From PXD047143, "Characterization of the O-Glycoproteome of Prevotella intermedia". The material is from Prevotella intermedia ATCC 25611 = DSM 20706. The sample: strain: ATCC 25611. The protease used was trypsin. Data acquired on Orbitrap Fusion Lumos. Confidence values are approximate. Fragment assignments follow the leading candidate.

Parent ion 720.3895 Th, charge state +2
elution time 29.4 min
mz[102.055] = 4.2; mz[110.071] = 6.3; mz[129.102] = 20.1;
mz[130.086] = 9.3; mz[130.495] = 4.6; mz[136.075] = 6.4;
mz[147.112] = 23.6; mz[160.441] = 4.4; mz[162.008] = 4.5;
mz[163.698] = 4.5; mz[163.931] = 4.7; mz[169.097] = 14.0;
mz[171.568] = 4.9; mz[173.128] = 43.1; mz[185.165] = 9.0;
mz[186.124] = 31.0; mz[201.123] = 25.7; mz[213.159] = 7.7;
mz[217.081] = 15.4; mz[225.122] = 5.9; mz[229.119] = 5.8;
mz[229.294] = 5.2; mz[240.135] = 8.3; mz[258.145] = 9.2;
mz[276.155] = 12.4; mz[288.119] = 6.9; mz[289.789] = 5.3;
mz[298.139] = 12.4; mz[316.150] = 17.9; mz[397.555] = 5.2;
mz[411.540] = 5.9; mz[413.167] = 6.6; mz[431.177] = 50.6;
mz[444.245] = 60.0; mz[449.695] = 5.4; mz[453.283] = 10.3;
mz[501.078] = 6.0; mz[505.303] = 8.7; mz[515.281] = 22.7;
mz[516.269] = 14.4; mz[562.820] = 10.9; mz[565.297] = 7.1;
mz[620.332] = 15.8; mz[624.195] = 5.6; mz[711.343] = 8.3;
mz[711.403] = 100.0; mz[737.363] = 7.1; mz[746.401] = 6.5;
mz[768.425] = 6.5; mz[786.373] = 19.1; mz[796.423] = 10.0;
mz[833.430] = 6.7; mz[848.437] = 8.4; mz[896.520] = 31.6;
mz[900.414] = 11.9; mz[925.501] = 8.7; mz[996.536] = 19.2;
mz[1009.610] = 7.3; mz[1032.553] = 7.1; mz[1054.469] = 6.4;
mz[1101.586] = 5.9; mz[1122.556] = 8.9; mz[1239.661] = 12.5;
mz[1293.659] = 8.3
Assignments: 147.112: y1 +K, 276.155: y2 +E, 444.245: y4 +PA, 515.281: y5 +A, 711.403: y7 +PV, 896.520: y8 +K[+57.0215], 1009.610: y9 +I, 505.303: y9²⁺, 562.820: y10²⁺ +D, 1239.661: y11 +D, 620.332: y11²⁺, 201.123: b2 +SL, 316.150: b3 +D, 431.177: b4 +D, 925.501: b8, 996.536: b9 +A, 1293.659: b12 +PAE, 129.102: y1-H2O, 130.086: y1-NH3, 258.145: y2-H2O, 298.139: b3-H2O, 413.167: b4-H2O, 173.128: a2, 169.097: int. AP, 229.119: int. LD, 240.135: int. APA, 453.283: int. K[+57.0215]PVA, 565.297: int. PVAPAE, 102.055: imm E
Sequence: SLDDIK[+57.0215]PVAPAEK
Confidence in the match: 0.75
Other possibilities: nothing close